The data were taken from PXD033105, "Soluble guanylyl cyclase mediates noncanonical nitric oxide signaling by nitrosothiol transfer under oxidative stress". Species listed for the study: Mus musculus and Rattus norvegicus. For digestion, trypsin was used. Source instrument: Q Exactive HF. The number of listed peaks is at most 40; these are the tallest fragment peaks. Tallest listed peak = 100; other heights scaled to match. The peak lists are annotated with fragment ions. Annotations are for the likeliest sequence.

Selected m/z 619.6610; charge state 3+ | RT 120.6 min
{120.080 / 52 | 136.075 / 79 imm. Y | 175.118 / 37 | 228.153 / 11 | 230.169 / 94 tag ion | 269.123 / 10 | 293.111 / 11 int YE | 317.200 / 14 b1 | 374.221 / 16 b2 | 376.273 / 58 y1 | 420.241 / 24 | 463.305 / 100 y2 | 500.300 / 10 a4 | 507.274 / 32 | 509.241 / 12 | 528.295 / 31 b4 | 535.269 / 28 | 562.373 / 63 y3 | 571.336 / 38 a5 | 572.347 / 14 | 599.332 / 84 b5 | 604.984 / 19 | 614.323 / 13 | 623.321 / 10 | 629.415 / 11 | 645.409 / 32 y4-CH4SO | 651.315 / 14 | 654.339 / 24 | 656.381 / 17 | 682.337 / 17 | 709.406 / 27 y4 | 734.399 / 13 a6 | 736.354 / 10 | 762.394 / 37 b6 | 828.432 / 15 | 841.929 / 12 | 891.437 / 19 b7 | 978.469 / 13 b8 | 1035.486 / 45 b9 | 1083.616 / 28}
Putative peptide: [TMT6plex]-SGPGAYESGIM[Oxidation]VSK[TMT6plex] (confident, 99%)
Mods: a TMT 6/10/11-plex tag on the N-terminus, oxidation on M11 and a TMT 6/10/11-plex tag on K14
Matched intensity: 66%
Cleavages seen: 12 of 13
Neutral mass: 1855.961 Da